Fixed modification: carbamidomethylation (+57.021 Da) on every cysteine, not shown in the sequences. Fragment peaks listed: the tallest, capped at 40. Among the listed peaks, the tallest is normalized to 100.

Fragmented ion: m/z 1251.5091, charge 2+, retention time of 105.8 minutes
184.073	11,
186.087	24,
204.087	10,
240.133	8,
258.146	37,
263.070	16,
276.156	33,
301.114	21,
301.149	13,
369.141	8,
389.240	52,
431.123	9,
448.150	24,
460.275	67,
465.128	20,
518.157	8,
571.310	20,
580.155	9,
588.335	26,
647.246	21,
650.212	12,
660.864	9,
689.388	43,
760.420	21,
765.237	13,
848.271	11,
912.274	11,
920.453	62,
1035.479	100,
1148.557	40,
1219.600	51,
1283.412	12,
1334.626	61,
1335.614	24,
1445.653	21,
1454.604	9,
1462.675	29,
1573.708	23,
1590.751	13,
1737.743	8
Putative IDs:
1. NADM[Oxidation]SDDM[Oxidation]QQDAIDCATQALEK (very high, 99%)
Molecular formula: C96H156N28O44S3 | Calculated monoisotopic mass: 2500.9992 Da | Bond coverage: 18 of 21 | Taxon: Caenorhabditis elegans | Residues the ladder does not order: N1-A2, S5-D6, E21-K22
Annotation:
ion	m/z
b2	186.087
y2-18	258.146
internal DM[Oxidation]	263.070
y2	276.156
b3	301.114
internal ATQ	301.149
y3	389.240
b4-17	431.123
b4	448.150
y4	460.275
internal DM[Oxidation]SD	465.128
b5-17	518.157
y5-17	571.310
y5	588.335
b6	650.212
y6	689.388
y7	760.420
b7	765.237
b8-64	848.271
b8	912.274
y8	920.453
y9	1035.479
y10	1148.557
y11	1219.600
b11	1283.412
y12	1334.626
y13-17	1445.653
y13	1462.675
y14-17	1573.708
y14	1590.751

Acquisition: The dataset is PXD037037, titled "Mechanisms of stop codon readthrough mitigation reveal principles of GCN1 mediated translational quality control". The study covers Caenorhabditis elegans and Homo sapiens. The proteins underwent trypsin digestion. Precursors were fragmented using HCD; instrument: Q Exactive HF.